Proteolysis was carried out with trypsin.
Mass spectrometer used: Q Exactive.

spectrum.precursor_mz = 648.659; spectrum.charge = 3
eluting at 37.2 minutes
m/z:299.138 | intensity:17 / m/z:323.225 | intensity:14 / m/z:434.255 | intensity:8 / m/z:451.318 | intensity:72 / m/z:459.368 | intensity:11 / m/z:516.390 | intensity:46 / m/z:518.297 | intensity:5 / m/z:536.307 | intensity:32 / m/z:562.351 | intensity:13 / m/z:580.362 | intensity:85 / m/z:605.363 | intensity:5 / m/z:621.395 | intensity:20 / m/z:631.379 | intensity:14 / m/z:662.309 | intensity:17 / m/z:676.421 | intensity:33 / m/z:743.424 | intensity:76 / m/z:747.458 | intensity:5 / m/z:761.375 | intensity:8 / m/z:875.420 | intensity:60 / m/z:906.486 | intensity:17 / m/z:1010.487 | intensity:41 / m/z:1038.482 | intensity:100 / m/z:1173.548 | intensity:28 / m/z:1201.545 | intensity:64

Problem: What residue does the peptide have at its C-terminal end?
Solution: It is lysine (K).

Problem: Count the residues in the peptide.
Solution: The peptide is 14 residues long.

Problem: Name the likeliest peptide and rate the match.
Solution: TTRTSDVGGYYYEK[TMTpro]
Match confidence: 99%

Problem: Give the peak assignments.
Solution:
| m/z | ion |
|---|---|
| 451.318 | y1 |
| 562.351 | y2-H2O |
| 580.362 | y2 |
| 662.309 | b6 |
| 743.424 | y3 |
| 761.375 | b7 |
| 875.420 | b9 |
| 906.486 | y4 |
| 1010.487 | a10 |
| 1038.482 | b10 |
| 1173.548 | a11 |
| 1201.545 | b11 |

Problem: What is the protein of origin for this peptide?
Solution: Microtubule-associated protein 1B (MAP1B, P46821), residues 1895 to 1908.